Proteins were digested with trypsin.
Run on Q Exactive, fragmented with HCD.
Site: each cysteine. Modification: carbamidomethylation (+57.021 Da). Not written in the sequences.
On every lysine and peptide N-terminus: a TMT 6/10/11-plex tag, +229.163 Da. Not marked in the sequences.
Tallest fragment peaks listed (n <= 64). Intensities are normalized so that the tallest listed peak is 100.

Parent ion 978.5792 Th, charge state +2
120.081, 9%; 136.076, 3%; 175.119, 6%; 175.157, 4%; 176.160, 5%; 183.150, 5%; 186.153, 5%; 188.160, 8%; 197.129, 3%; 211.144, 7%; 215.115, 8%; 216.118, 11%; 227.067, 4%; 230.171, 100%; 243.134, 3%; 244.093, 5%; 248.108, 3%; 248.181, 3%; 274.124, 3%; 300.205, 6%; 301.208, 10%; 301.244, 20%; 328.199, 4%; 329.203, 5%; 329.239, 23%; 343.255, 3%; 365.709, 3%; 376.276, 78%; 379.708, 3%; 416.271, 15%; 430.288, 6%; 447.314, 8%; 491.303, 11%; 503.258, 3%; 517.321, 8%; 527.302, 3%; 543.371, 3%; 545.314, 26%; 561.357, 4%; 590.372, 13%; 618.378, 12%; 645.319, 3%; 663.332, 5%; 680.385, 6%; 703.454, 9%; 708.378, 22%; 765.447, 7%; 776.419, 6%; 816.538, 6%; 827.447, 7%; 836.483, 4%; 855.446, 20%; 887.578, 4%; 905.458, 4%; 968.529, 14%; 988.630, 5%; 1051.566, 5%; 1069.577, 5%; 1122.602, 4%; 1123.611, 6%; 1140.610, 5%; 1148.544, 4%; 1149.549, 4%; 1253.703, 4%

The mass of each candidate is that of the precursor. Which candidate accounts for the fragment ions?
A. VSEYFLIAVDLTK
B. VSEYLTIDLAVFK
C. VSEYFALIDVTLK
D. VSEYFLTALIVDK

(D)
Matching b and y ions: 8 for A, 5 for B, 6 for C and 16 for D.

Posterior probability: 99%
Labelled peaks: 376.276 -> y1+; 491.303 -> y2+; 590.372 -> y3+; 703.454 -> y4+; 816.538 -> y5+; 887.578 -> y6+; 988.630 -> y7+; 329.239 -> b1+; 416.271 -> b2+; 545.314 -> b3+; 708.378 -> b4+; 855.446 -> b5+; 968.529 -> b6+; 1069.577 -> b7+; 1140.610 -> b8+; 1253.703 -> b9+; 527.302 -> b3-H2O+; 1051.566 -> b7-H2O+; 1122.602 -> b8-H2O+; 301.244 -> a1+; 517.321 -> a3+; 680.385 -> a4+; 827.447 -> a5+; 120.081 -> imm(F); 136.076 -> imm(Y); 230.171 -> tag ion; 1123.611 -> b8-H2O+ isotope